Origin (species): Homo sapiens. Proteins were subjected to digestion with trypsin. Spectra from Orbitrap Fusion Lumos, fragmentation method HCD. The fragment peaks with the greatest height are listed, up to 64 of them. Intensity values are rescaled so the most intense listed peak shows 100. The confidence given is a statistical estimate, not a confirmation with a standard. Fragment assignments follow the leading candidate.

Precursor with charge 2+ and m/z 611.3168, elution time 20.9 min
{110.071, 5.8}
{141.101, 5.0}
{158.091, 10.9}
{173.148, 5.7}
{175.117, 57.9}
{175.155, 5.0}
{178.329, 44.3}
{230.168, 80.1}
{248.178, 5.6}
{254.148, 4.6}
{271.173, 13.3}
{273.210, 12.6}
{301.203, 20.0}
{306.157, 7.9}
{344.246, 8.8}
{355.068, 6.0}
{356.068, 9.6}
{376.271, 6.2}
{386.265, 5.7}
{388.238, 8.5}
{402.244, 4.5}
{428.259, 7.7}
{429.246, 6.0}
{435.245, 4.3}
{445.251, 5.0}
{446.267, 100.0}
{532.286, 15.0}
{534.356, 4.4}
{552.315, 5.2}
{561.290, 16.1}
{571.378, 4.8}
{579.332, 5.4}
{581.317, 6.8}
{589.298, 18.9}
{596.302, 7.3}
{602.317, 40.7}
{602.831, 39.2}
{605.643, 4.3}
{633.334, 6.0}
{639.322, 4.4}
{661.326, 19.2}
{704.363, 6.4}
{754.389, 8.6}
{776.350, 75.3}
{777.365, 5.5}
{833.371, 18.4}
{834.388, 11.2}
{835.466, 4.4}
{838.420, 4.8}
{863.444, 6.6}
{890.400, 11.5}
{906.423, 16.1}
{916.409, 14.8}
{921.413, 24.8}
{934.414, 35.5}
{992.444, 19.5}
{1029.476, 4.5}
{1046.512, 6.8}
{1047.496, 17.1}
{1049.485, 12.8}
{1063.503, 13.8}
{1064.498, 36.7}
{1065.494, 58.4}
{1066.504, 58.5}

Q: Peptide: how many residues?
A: The peptide has 10 residues.

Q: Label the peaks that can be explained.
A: y4 (446.267); tag ion (230.168); b6 (776.350); y1 (175.117); b8 (934.414); y9 (921.413); b1 (301.203); b5 (661.326); b7 (833.371); b9 (1047.496); a8 (906.423); y5 (561.290); b4 (532.286); b8-H2O (916.409); y2-NH3 (271.173); a1 (273.210); y8 (834.388); y1-NH3 (158.091); b2 (388.238); y4-H2O (428.259); a5 (633.334); y7 (777.365); b3 (445.251)

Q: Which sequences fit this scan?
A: [+229.1629]-ASGSEDGTLR
Conf.: confident

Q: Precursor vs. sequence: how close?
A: Taking 611.3173 as the calculated m/z, the error equals -0.8 ppm.